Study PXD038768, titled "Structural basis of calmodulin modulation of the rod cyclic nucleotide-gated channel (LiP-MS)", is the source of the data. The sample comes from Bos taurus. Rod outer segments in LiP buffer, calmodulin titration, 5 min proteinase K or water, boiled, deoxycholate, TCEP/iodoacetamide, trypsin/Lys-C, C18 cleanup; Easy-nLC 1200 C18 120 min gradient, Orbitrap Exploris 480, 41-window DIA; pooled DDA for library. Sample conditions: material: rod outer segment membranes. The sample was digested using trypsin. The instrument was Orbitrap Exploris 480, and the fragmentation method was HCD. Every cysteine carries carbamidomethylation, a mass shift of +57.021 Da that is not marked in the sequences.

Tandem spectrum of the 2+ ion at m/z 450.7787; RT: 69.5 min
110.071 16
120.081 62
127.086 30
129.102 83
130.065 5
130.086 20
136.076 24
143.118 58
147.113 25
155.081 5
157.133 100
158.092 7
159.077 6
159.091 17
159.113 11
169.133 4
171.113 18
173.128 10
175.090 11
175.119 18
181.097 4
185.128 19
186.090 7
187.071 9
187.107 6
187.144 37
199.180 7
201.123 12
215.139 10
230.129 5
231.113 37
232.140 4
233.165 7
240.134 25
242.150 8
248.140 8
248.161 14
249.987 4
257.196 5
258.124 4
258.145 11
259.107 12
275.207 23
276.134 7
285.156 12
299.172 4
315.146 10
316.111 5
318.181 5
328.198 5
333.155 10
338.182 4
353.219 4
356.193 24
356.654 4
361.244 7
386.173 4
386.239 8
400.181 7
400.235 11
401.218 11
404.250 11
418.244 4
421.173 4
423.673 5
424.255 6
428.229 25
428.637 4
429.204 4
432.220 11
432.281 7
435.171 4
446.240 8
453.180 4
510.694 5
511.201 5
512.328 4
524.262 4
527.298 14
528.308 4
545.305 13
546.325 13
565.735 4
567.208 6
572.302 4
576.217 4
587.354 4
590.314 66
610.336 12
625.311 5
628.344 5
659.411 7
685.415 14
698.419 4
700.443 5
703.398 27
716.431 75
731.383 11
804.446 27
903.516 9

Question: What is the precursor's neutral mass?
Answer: Applying (m/z − 1.00728) × 2 yields 899.543 Da.

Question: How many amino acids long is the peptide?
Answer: Its length is 9 residues.

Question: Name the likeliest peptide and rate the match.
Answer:
1. ALGLNALTK (99%)

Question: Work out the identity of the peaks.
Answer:
129.102: y(1)-H2O
130.086: y(1)-NH3
147.113: y(1)
157.133: a(2)
185.128: b(2)
242.150: b(3)
248.161: y(2)
285.156: internal-GLN
299.172: internal-LNA
356.193: internal-GLNA
361.244: y(3)
432.281: y(4)
528.308: y(5)-H2O
546.325: y(5)
659.411: y(6)
698.419: y(7)-H2O
716.431: y(7)

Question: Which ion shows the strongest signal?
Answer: m/z 157.133: a(2), the first 2 residues (AL), charge 1+, minus CO.

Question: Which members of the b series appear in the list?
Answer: b2 and b3.

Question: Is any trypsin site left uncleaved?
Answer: The peptide contains none.